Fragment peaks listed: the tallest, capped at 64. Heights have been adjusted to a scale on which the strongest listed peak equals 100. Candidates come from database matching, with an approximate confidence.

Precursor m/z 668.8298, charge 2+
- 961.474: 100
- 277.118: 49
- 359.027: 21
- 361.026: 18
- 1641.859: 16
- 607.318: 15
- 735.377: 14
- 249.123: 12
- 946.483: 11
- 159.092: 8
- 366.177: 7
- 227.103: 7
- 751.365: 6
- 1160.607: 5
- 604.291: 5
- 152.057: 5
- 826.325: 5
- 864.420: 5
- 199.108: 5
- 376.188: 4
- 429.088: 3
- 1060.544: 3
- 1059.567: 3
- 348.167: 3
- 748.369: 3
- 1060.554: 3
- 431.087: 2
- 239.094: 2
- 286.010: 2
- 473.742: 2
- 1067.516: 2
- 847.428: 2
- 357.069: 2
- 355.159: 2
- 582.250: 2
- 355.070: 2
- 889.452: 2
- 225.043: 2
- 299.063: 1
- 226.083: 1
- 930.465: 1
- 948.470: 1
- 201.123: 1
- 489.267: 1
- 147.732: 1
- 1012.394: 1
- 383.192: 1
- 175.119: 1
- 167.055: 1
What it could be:
1. FEVPEGAPSFTR [near certain, 99%]
PTMs: none
Theoretical neutral mass: 1335.6459 Da
Mass error: -0.6 ppm
Bond coverage: 6 of 11
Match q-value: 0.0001
From protein: Disorganized muscle protein 1 (dim-1, Q18066)
Protein's organism: Caenorhabditis elegans
Precursor neutral mass: 1335.645 Da
Order not shown by the fragments: F1-E2, G6-A7, P8-T11
Fragment ions:
175.119	y1
607.318	y5
735.377	y7
864.420	y8
961.474	y9
1060.544	y10
277.118	b2
376.188	b3
249.123	a2
199.108	internal PE-28
227.103	internal PE
355.159	internal PEGA
383.192	internal VPEG

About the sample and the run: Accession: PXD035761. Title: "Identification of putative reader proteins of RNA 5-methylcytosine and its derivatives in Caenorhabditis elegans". The analysed material came from Caenorhabditis elegans. RNA pulldown study to find proteins that read 5-methylcytosine (m5C) and its oxidised derivatives (hm5C, hm5Cm, f5C) in C. elegans. Biotinylated RNA baits carrying modified cytosines in single-strand, double-strand and loop contexts were incubated with whole-worm lysates from gravid adults, with beads-only and unmodified-C baits as controls, in biological triplicate. Sample details: material: whole worm lysate, RNA bait pulldown; time: gravid adult; medium: NGM plates with E. coli HB101. For digestion, trypsin was used. The spectra were recorded on Q Exactive. Multiply charged fragments may be listed at their singly charged m/z, since the data were charge-deconvoluted.